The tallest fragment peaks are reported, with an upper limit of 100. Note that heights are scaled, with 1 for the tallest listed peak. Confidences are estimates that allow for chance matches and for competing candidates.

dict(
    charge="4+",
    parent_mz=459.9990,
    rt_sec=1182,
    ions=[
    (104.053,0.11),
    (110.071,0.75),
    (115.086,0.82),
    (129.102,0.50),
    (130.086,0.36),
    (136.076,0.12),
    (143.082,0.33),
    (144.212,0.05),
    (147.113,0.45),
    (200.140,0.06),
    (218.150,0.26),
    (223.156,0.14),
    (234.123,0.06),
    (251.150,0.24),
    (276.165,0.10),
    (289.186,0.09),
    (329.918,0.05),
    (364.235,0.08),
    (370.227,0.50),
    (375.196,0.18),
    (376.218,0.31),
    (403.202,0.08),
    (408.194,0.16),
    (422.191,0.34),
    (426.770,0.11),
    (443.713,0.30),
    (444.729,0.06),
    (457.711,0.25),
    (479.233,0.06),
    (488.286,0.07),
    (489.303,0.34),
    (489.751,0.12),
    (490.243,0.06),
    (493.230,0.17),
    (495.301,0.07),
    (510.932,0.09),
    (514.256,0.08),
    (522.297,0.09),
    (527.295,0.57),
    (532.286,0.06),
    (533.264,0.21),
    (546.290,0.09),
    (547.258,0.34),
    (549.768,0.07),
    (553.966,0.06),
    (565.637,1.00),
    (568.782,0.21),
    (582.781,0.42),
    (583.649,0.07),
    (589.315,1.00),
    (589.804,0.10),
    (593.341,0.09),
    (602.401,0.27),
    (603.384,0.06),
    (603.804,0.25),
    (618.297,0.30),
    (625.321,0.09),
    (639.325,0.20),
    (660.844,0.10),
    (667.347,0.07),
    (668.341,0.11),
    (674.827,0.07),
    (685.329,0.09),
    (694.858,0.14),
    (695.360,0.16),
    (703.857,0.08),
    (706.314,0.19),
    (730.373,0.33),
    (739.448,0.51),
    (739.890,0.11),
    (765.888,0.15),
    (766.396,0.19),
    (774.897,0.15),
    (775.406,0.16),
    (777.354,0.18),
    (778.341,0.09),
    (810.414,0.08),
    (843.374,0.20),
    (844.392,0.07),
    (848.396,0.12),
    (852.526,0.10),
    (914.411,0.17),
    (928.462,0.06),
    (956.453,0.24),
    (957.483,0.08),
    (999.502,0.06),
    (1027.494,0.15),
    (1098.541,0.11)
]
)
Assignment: AADGRDVYHIHIISAAK (99%)
Theoretical neutral mass: 1835.9642 Da
Bonds covered: 13 of 16
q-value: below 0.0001
Source protein: Uncharacterized protein (Amuc_0513, B2UNY1)
Precursor neutral mass: 1835.967 Da
Residues whose order the peaks leave open: G4-V7
Annotation: 147.113: y1 +K | 218.150: y2 +A | 289.186: y3 +A | 376.218: y4 +S | 489.303: y5 +I | 739.448: y7 +HI | 370.227: y7 2+ | 852.526: y8 +I | 426.770: y8 2+ | 495.301: y9 2+ +H | 527.295: y14 3+ | 565.637: y15 3+ +D | 589.315: y16 3+ +A | 143.082: b2 +AA | 685.329: b7 | 848.396: b8 +Y | 493.230: b9 2+ +H | 1098.541: b10 +I | 549.768: b10 2+ | 618.297: b11 2+ +H | 774.897: b14 2+ +IIS | 810.414: b15 2+ +A | 129.102: y1-H2O | 130.086: y1-NH3 | 200.140: y2-H2O | 765.888: b14-H2O 2+ | 766.396: b14-NH3 2+ | 115.086: a2 | 223.156: internal-HI-CO | 251.150: internal-HI | 364.235: internal-IHI | 110.071: imm(H) | 136.076: imm(Y)

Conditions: Sampled organism(s): Akkermansia muciniphila ATCC BAA-835. Sample details: strain: MucT (ATCC BAA-835); material: cells; medium: basal medium; treatment: vehicle control; time: 21 h. The protease here was trypsin. Acquisition: HCD on Orbitrap Exploris 480.